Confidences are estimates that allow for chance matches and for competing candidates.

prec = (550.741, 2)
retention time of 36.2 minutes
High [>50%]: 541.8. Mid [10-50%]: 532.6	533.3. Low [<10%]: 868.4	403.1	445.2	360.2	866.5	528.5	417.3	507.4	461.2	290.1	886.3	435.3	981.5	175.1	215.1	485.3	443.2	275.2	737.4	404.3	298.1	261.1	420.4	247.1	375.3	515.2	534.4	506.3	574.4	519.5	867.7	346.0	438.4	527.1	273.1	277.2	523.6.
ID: ITGTSNYEDT
Conf.: 0.75
Precursor neutral mass: 1099.467 Da
Identified fragments: 886.3 -> y8, 737.4 -> b7, 866.5 -> b8, 981.5 -> b9, 868.4 -> y8-H2O, 541.8 -> parent-H2O^2+

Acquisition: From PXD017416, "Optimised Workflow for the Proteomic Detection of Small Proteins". Recorded for this sample: organism: Bacillus subtilis; strain: 168 trp+; material: cells; extract: Arg-C digest; method: LTQ Orbitrap Elite, CID. The method of fragmentation was CID. Fragment masses are of low resolution, good to about 0.5 m/z.